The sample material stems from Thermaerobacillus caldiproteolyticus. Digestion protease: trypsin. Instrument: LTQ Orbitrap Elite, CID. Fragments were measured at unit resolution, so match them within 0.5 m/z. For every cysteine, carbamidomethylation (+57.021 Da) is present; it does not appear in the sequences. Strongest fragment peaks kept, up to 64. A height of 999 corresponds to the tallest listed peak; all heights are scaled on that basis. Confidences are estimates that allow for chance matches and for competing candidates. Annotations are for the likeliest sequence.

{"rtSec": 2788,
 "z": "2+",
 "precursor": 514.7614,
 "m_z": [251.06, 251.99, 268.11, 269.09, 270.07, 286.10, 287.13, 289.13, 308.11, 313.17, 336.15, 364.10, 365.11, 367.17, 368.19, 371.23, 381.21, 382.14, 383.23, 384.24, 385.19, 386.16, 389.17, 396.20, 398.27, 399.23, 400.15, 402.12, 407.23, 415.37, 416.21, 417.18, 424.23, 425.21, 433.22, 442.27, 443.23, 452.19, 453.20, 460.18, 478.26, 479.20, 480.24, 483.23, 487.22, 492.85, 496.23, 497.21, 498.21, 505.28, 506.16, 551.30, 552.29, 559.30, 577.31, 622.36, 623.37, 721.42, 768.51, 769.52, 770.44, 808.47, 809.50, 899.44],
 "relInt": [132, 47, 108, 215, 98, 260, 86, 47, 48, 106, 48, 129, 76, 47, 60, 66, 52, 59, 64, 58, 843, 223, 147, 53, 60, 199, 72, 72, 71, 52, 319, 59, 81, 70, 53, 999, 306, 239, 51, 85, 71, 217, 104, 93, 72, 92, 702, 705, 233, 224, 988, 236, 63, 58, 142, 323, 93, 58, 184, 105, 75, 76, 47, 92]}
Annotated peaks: y(2) 289.13; b(3) 308.11; b(4)-H2O 389.17; b(4) 407.23; y(3) 452.19; y(3) isotope 453.20; b(5)-H2O 460.18; b(5) 478.26; prec-H2O(2+) 506.16; y(4) 551.30; y(4) isotope 552.29; b(6)-H2O 559.30; b(6) 577.31; y(5) 622.36; y(5) isotope 623.37; y(6) 721.42; y(7) 808.47; y(7) isotope 809.50
Hits: {"GYSVAVYNR": "confident"}
Molecular formula: C46H69N13O14
Theoretical neutral mass: 1027.5087 Da
Explained intensity: 26%
Bond coverage: 6 of 8
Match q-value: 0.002
Source protein: 6-phosphogluconate dehydrogenase, decarboxylating (HNR31_000106, A0A7W0BYS0)
Organism: Thermaerobacillus caldiproteolyticus
Neutral mass: 1027.508 Da
Stretches of unproven order: G1-Y2, N8-R9